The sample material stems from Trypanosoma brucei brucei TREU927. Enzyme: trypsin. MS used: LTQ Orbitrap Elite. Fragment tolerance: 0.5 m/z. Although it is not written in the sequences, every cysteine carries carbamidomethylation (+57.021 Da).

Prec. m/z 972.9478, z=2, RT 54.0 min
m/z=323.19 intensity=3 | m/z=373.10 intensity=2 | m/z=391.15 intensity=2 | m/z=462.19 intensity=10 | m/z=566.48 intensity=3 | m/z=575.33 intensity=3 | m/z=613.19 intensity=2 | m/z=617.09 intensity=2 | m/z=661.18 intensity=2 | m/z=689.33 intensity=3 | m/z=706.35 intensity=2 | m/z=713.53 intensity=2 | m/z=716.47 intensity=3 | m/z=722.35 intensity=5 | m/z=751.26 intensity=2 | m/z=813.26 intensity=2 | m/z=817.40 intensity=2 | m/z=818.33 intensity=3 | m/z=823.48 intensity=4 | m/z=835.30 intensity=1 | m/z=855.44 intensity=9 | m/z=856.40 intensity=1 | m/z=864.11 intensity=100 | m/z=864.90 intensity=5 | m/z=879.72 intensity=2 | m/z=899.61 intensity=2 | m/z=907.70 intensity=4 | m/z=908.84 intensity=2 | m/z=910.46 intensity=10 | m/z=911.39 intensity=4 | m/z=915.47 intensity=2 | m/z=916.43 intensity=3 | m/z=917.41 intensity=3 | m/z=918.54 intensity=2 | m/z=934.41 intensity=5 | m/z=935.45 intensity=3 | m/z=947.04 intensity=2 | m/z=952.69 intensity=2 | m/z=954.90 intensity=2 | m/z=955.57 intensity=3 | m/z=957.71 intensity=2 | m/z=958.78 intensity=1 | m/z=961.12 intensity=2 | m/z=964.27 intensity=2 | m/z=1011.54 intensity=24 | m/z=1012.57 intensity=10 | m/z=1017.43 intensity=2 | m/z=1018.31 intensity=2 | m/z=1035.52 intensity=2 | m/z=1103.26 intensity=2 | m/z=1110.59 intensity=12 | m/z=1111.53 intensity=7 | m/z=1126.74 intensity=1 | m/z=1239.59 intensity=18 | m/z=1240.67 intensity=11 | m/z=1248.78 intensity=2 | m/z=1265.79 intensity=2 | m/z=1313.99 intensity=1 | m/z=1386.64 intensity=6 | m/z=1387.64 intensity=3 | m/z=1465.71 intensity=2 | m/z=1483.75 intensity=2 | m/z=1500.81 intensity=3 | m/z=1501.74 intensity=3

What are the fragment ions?
mz,ion
864.11,y15++
1011.54,y9
1239.59,y11
1110.59,y10
1240.67,y11 M+1
1012.57,y9 M+1
910.46,y8
462.19,y4
1111.53,y10 M+1
1386.64,y12
722.35,y6
934.41,b8
911.39,y8 M+1
823.48,y7
575.33,y5
917.41,b8-NH3
818.33,b7-NH3
1500.81,y13
935.45,b8 M+1
689.33,b6-NH3
1387.64,y12 M+1
916.43,b8-H2O
1501.74,y13 M+1
1017.43,b9-H2O
706.35,b6
918.54,b8-NH3 M+1
373.10,y3-H2O
1465.71,b13-H2O
391.15,y3
835.30,b7

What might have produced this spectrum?
MSPENFEVTSTFIAEDK - 99%

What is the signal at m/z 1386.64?
m/z 1386.64 is identified as y12, representing the last 12 residues (FEVTSTFIAEDK), charge 1+.

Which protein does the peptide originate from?
Uncharacterized protein (Tb06.3A7.700, Q585C7), residues 415 to 431.

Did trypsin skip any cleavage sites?
None present.

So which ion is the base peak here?
m/z 864.11 = y15++; the last 15 residues (PENFEVTSTFIAEDK), charge 2+.